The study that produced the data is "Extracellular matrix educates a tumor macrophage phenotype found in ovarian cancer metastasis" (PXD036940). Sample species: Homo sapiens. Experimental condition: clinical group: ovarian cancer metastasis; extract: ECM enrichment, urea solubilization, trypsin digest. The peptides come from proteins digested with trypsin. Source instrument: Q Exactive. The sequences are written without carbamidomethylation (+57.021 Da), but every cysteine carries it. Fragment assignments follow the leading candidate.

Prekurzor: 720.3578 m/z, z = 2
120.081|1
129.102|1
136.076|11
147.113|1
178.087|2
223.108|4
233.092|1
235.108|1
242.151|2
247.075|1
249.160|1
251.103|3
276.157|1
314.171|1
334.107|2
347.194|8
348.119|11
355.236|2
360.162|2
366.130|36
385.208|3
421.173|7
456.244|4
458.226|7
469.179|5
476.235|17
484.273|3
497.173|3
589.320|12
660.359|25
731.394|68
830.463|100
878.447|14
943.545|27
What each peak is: y1-H2O at 129.102 | imm Y at 136.076 | y1 at 147.113 | a2 at 223.108 | b2-H2O at 233.092 | int. VAA at 242.151 | int. DM at 247.075 | b2 at 251.103 | y2 at 276.157 | int. AIQ[+0.9840] at 314.171 | int. SDM at 334.107 | y3 at 347.194 | b3-H2O at 348.119 | int. IVAA at 355.236 | int. DMI at 360.162 | b3 at 366.130 | int. AAIQ[+0.9840] at 385.208 | y4-H2O at 458.226 | a4 at 469.179 | y4 at 476.235 | b4 at 497.173 | y5 at 589.320 | y6 at 660.359 | y7 at 731.394 | y8 at 830.463 | y9 at 943.545
Possible sequences:
* YSDMIVAAIQ[+0.9840]AEK (firm, 99%)
Chemical formula: C63H102N14O22S
Calculated monoisotopic mass: 1438.7014 Da
Mass error: -0.2 ppm
Cleavages seen: 11 of 12
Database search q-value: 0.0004
Species: Homo sapiens
Observed mass: 1438.701 Da
Order taken from the database: Y1-S2